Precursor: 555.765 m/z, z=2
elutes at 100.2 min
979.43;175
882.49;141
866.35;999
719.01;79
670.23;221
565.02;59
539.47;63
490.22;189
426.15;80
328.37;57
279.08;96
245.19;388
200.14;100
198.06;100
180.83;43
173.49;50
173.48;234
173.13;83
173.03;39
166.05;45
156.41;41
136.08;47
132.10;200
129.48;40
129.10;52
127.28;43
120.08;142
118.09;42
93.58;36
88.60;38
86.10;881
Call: M(+15.99)MFDEPVLL [weak, 60%]; else MM(+15.99)FDEPVLL [very weak, 35%]
The fragments leave the site open.
Peak identities, taking the likeliest candidate: [(866.35, "b7"), (86.10, "L/I immonium"), (245.19, "y2"), (670.23, "b5"), (132.10, "y1"), (979.43, "b8"), (120.08, "F immonium"), (279.08, "b2"), (426.15, "b3")]

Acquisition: Organism of origin: Homo sapiens. HLA-I complexes from SK-N-MC/HLA-A*02:01 cells were immunoprecipitated (bb7.2 then w6/32) and acid-eluted. Peptides were fractionated on monolithic C18 RP-HPLC into pools, then analysed label-free on an Orbitrap Fusion. Sample conditions: run type: fraction series; strain: SK-N-MC expressing HLA-A*02:01; material: cells; health: Ewing sarcoma; treatment: untreated; extract: HLA class I peptides (bb7.2 immunoprecipitation); fraction: 1. The peptides were analyzed without enzymatic digestion. The peptides were measured on Orbitrap Fusion.